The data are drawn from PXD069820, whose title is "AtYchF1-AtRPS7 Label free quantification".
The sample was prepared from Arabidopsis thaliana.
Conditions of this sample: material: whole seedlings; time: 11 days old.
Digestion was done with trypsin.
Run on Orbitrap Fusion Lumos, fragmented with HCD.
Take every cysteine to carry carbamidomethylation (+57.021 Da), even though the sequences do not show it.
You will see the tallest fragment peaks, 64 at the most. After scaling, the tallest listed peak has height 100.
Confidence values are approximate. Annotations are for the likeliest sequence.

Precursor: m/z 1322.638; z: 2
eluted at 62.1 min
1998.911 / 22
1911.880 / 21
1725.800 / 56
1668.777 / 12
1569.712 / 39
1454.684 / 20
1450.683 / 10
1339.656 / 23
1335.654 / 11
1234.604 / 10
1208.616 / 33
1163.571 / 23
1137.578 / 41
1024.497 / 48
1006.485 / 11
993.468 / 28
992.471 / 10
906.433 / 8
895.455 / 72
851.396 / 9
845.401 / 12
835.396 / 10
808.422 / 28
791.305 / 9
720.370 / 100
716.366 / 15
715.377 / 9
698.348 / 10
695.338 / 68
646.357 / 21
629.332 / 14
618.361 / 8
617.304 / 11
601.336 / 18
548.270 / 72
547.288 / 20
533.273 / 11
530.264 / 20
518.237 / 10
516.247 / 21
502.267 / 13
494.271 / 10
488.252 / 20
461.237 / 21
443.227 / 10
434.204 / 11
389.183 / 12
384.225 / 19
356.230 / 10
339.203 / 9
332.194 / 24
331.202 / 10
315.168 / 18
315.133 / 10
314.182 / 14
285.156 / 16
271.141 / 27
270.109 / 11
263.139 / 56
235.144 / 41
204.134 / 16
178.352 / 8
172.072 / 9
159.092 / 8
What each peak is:
| m/z | ion |
|---|---|
| 204.134 | y2 +GK |
| 332.194 | y3 +Q |
| 461.237 | y4 +E |
| 548.270 | y5 +S |
| 695.338 | y6 +F |
| 808.422 | y7 +L |
| 895.455 | y8 +S |
| 1024.497 | y9 +E |
| 1137.578 | y10 +L |
| 1208.616 | y11 +A |
| 1339.656 | y12 +M |
| 1454.684 | y13 +D |
| 1569.712 | y14 +D |
| 1668.777 | y15 +V |
| 1725.800 | y16 +G |
| 1911.880 | y17 +W |
| 1998.911 | y18 +S |
| 263.139 | b2 +VY |
| 533.273 | b5 +VGN |
| 646.357 | b6 +L |
| 314.182 | y3-H2O |
| 315.168 | y3-NH3 |
| 443.227 | y4-H2O |
| 1006.485 | y9-H2O |
| 516.247 | b5-NH3 |
| 629.332 | b6-NH3 |
| 715.377 | b7-H2O |
| 716.366 | b7-NH3 |
| 235.144 | a2 |
| 618.361 | a6 |
| 172.072 | internal GN |
| 271.141 | internal VGN |
| 285.156 | internal GNL |
| 315.133 | internal EQG |
| 384.225 | internal VGNL |
| 434.204 | internal YVGN |
| 159.092 | immonium W |
Candidate peptides:
1) VYVGNLSWGVDDMALESLFSEQGK (0.99)
Formula: C118H178N28O39S
Calculated mass: 2643.2527 Da
Intensity explained: 69%
Bond coverage: 19 of 23
Observed mass: 2643.261 Da
Residues whose order the peaks leave open: V1-Y2, V3-N5, G23-K24
Likely also present: YLGPFSGEPPSYLTGEFPGDYGWDTAGLSADPETFAR (3+, m/z 1323.27): y4 494.271, y6 720.370, y7 835.396, b8 851.396, y8 906.433, y9 993.468, y11 1163.571, y12 1234.604, y13 1335.654, y14 1450.683